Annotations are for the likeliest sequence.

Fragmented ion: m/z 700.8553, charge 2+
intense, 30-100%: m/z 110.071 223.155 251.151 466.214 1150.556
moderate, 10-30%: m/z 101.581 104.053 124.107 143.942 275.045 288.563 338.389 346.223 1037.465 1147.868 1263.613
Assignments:
* 466.214 = y4
* 1037.465 = y9
* 1150.556 = y10 +I
* 251.151 = b2 +HI
* 346.223 = b3-H2O
* 223.155 = a2
* 104.053 = M immonium
* 110.071 = H immonium
Peptide candidates: {"HIINDQTIGMMK": 0.90}
Modifications: none | Molecular formula: C59H101N17O18S2 | Calculated monoisotopic mass: 1399.6952 Da | Cleavages seen: 3 of 11 | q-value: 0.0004 | Species: Eubacterium maltosivorans | Precursor neutral mass: 1399.696 Da | Stretches of unproven order: H1-I2, N4-I8, G9-K12

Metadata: Organism of origin: Eubacterium maltosivorans. Sample details: material: cells; medium: basal medium with 2.5 g/L peptone and 2.5 g/L yeast extract; treatment: betaine; dose: 20 mM; time: late exponential phase. Protein digestion was performed with trypsin. The peptide ions were fragmented by HCD; the mass spectrometer was Orbitrap Exploris 480.